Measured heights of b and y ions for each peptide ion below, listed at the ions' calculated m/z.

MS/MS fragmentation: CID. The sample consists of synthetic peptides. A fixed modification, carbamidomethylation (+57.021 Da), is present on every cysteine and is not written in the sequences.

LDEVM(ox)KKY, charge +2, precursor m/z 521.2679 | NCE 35
mz[182.081]=0.15 y1|mz[229.118]=0.38 b2|mz[293.157]=0.04 y4++|mz[310.176]=0.20 y2|mz[342.691]=0.03 y5++
mz[358.161]=0.27 b3|mz[366.683]=0.23 b6++|mz[407.212]=1.00 y6++|mz[430.731]=0.60 b7++|mz[438.271]=0.11 y3
mz[457.229]=0.11 b4|mz[464.726]=0.57 y7++|mz[585.307]=0.21 y4|mz[604.265]=0.07 b5|mz[684.375]=0.23 y5
mz[732.360]=0.10 b6|mz[813.417]=0.26 y6|mz[860.455]=0.18 b7|mz[928.444]=0.09 y7

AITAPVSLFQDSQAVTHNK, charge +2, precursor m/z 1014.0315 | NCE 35
mz[398.215]=0.07 y3|mz[454.266]=0.01 b5|mz[499.262]=0.29 y4|mz[500.246]=0.06 y9++|mz[553.334]=0.03 b6
mz[598.331]=0.09 y5|mz[637.810]=0.01 y11++|mz[640.366]=0.02 b7|mz[669.368]=0.11 y6|mz[737.868]=0.08 y13++
mz[753.451]=0.05 b8|mz[787.402]=0.10 y14++|mz[797.426]=0.04 y7|mz[835.928]=1.00 y15++|mz[871.447]=0.31 y16++
mz[883.957]=0.05 b17++|mz[884.458]=0.39 y8|mz[900.519]=0.06 b9|mz[921.971]=0.39 y17++|mz[940.979]=0.03 b18++
mz[978.513]=0.02 y18++|mz[999.485]=0.19 y9|mz[1028.578]=0.02 b10|mz[1127.544]=0.24 y10|mz[1143.604]=0.10 b11
mz[1274.612]=0.53 y11|mz[1358.695]=0.02 b13|mz[1387.696]=0.11 y12|mz[1429.732]=0.04 b14|mz[1474.729]=0.31 y13
mz[1528.801]=0.08 b15|mz[1573.797]=0.03 y14|mz[1629.848]=0.03 b16|mz[1670.850]=0.30 y15|mz[1766.907]=0.04 b17
mz[1842.934]=0.02 y17

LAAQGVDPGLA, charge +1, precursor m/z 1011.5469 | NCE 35
mz[357.213]=0.06 y4|mz[384.224]=0.03 b4|mz[441.246]=0.01 b5|mz[472.240]=0.07 y5|mz[540.314]=0.12 b6
mz[628.330]=0.04 y7|mz[655.341]=0.93 b7|mz[756.389]=0.11 y8|mz[809.415]=0.10 b9|mz[827.426]=0.13 y9
mz[922.499]=1.00 b10

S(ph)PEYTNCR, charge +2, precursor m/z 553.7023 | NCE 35
mz[175.119]=0.03 y1|mz[265.058]=0.16 b2|mz[275.624]=0.01 y4++|mz[335.150]=0.13 y2|mz[357.155]=0.02 y5++
mz[394.101]=0.26 b3|mz[421.677]=0.07 y6++|mz[449.193]=0.25 y3|mz[470.203]=0.18 y7++|mz[550.240]=0.01 y4
mz[658.212]=0.04 b5|mz[713.304]=1.00 y5|mz[772.255]=0.02 b6|mz[842.346]=0.10 y6|mz[932.286]=0.01 b7